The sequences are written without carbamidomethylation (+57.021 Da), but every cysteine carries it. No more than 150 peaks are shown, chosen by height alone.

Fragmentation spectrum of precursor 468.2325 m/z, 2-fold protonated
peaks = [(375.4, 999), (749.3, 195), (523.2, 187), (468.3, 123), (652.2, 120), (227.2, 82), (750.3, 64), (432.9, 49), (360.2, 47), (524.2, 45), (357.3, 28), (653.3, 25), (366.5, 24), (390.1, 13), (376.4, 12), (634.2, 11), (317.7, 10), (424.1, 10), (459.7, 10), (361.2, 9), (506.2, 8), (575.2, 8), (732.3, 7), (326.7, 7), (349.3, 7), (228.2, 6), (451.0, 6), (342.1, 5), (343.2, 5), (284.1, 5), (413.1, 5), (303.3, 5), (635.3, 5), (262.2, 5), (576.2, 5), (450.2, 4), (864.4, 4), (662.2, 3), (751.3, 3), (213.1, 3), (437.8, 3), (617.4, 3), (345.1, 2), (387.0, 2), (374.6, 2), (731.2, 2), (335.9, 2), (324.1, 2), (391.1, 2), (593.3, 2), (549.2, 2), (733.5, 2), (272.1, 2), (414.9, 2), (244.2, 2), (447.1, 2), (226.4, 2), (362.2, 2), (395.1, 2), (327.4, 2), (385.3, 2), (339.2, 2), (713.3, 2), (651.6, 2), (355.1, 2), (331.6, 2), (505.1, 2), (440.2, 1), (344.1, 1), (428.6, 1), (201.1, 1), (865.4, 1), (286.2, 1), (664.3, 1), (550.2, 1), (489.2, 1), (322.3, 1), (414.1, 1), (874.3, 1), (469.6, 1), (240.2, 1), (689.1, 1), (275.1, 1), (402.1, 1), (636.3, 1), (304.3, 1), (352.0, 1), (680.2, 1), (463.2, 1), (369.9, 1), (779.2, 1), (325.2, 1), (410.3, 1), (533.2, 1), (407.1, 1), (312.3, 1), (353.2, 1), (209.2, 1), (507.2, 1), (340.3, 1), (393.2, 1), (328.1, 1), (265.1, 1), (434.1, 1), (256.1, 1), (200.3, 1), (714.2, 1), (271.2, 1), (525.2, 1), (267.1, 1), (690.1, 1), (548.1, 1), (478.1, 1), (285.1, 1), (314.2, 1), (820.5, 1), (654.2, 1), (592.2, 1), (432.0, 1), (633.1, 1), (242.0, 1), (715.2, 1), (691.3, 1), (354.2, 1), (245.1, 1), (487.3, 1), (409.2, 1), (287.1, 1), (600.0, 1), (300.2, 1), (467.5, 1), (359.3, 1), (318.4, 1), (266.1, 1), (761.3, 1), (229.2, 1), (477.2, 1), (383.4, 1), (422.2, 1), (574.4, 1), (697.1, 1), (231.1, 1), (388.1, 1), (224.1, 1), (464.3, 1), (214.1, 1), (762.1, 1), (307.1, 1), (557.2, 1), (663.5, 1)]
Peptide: ADPEYGKR, high
Elemental formula: C40H62N12O14 | Calculated monoisotopic mass: 934.4508 Da | Error: -0.4 ppm | Intensity explained: 76% | Protein match: Vegetative catalase (katA, P26901) | Position in protein: 463-470 | Observed mass: 934.450 Da | Order taken from the database: G6-R8
Assigned peaks: y3 = 360.2 | y3 isotope = 361.2 | y6 2+ = 375.4 | y7 2+ = 432.9 | y4 = 523.2 | y4 isotope = 524.2 | y5 = 652.2 | y5 isotope = 653.3 | y6 = 749.3 | y6 isotope = 750.3

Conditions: Source species: Bacillus subtilis subsp. subtilis NCIB 3610 = ATCC 6051 = DSM 10. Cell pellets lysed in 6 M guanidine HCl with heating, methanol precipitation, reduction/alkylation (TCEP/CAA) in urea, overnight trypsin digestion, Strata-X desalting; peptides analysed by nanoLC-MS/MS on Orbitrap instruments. For digestion, trypsin was used. Which fragmentation method? HCD. Low-resolution MS/MS; allow 0.5 m/z on fragment masses.